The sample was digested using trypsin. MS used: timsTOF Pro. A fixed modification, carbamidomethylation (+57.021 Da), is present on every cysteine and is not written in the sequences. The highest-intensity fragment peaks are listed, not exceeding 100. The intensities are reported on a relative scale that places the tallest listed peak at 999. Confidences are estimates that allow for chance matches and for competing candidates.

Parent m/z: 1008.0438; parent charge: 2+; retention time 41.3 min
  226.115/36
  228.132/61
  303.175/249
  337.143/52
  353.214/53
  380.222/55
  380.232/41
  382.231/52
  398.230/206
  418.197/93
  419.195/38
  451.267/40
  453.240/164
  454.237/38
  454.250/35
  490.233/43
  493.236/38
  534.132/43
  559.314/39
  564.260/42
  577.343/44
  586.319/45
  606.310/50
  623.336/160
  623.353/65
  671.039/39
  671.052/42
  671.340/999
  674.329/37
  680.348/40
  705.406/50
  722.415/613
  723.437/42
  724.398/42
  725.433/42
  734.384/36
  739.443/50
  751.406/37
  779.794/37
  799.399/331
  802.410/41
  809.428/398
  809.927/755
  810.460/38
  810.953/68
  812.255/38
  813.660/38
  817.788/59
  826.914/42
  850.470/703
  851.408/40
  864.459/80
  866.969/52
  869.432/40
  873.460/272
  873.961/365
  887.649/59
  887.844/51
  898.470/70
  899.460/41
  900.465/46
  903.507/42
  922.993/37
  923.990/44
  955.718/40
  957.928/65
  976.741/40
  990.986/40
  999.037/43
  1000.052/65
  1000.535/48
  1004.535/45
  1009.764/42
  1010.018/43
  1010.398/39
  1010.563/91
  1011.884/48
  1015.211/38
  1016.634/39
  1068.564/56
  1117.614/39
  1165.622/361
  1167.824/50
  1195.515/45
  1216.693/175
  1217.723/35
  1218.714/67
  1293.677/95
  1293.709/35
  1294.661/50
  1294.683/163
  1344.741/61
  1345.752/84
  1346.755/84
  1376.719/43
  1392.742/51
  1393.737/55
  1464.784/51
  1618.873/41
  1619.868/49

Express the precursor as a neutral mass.
2014.073 Da [(m/z − 1.00728) × 2].

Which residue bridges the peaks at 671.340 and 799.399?
Observed difference: 128.059. Matching residue: glutamine (Q). Residue mass: 128.059.

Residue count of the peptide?
Residues: 20.

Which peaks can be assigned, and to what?
int. QP 226.115
int. VQ 228.132
y2 303.175
b4-H2O 380.232
b4 398.230
y3 418.197
int. PGAVQ 453.240
b7-NH3 606.310
b7 623.353
y6 671.340
b8 722.415
y7 799.399
y16^2+ 809.428
y16^2+ isotope 809.927
b9 850.470
y17-H2O^2+ 864.459
y17^2+ 873.460
y17^2+ isotope 873.961
y8 898.470
y18^2+ 922.993
prec-H2O^2+ 999.037
b11 1004.535
y10 1068.564
b12 1117.614
y11 1165.622
b13 1216.693
y12 1293.677
b14 1344.741
b14 isotope 1345.752
b14 2nd isotope 1346.755
y13 1392.742
y13 isotope 1393.737

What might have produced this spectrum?
* GLVQPGAVQPGLVQPGVDQR | firm, 99%

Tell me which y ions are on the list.
y2, y3, y6, y7, y8, y10, y11, y12, y13, y16, y17 and y18.